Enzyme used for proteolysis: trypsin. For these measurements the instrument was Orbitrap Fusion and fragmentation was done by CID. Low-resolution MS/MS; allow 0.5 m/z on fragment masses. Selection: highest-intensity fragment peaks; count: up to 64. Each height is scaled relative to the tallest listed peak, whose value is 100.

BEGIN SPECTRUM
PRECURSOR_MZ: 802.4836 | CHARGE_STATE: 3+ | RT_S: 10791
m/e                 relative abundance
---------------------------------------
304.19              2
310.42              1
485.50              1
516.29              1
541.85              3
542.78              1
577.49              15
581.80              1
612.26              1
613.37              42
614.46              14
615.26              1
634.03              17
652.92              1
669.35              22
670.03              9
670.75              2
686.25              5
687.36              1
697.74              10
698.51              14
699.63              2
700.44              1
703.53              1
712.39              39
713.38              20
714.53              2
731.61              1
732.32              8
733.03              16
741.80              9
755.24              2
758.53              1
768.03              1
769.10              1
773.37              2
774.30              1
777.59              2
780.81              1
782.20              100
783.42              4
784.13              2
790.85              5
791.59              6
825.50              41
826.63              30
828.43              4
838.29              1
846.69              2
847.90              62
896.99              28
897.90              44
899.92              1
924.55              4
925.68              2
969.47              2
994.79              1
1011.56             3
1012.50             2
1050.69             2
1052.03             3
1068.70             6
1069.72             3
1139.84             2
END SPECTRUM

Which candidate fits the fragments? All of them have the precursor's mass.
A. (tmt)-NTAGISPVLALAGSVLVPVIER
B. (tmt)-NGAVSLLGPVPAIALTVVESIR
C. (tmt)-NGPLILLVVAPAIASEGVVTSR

A
b and y ions that find a matching peak: 13 for A, 1 for B and 1 for C.

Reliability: high
Fragment assignments:
  304.19 y2+
  541.85 b9++
  577.49 b10++
  613.37 y5+
  614.46 y5+ isotope
  634.03 b11++
  669.35 b12++ or b5-NH3+
  686.25 b5+
  687.36 b5+ isotope
  697.74 b13++
  712.39 y6+
  713.38 y6+ isotope
  732.32 b14-H2O++
  741.80 b14++
  782.20 b15-H2O++
  790.85 b15++
  825.50 y7+
  847.90 b16++
  896.99 b17++
  924.55 y8+
  925.68 y8+ isotope
  1011.56 y9+
  1012.50 y9+ isotope
  1050.69 y10-H2O+
  1068.70 y10+
  1069.72 y10+ isotope